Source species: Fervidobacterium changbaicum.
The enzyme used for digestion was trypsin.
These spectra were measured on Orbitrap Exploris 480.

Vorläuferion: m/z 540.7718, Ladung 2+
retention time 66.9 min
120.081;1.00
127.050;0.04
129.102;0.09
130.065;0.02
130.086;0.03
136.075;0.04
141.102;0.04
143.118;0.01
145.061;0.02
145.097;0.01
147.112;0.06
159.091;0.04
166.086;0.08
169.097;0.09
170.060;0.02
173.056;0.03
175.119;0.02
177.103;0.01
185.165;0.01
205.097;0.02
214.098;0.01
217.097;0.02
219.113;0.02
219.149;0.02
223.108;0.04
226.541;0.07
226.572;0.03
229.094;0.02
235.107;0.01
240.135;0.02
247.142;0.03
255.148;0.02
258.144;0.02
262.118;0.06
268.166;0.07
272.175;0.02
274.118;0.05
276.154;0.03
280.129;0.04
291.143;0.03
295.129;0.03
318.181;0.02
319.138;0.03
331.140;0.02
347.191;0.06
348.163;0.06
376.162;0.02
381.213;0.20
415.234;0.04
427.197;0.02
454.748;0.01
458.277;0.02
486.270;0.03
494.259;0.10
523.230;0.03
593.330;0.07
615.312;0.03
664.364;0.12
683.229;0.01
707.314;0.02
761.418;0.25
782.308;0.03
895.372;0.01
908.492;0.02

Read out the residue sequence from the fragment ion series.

Precursor at m/z 540.7718 and 2+, hence neutral mass 1079.529 Da.

For the y series, read from the C-terminus and start from water plus a proton (19.018):
y1 147.112: +128.094 = K
y2 276.154: +129.042 = E
y3 347.191: +71.037 = A
y4 494.259: +147.068 = F
y5 593.330: +99.071 = V
y6 664.364: +71.034 = A
y7 761.418: +97.054 = P
y8 908.492: +147.074 = F
Spacing between the final y ion and MH+: 172.04 = perhaps D + G (order unknown)

What the steps support is <172.04>FPAVFAEK; they leave the rest open.

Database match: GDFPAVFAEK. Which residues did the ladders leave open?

- GD: calculated 172.048, observed 172.04
Calculated mass 1079.529 Da; observed 1079.529 Da.

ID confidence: 0.99
Fragment matches:
| m/z | ion |
|---|---|
| 120.081 | imm(F) |
| 129.102 | y1-18 |
| 130.086 | y1-17 |
| 141.102 | PA-28 internal |
| 145.061 | a2 |
| 147.112 | y1 |
| 169.097 | PA internal |
| 173.056 | b2 |
| 219.113 | FA internal |
| 219.149 | VF-28 internal |
| 247.142 | VF internal |
| 258.144 | y2-18 |
| 268.166 | PAV internal |
| 276.154 | y2 |
| 318.181 | AVF internal |
| 347.191 | y3 |
| 381.213 | y7^2 |
| 415.234 | FPAV internal |
| 454.748 | y8^2 |
| 486.270 | PAVFA internal |
| 494.259 | y4 |
| 593.330 | y5 |
| 615.312 | PAVFAE internal |
| 664.364 | y6 |
| 761.418 | y7 |
| 908.492 | y8 |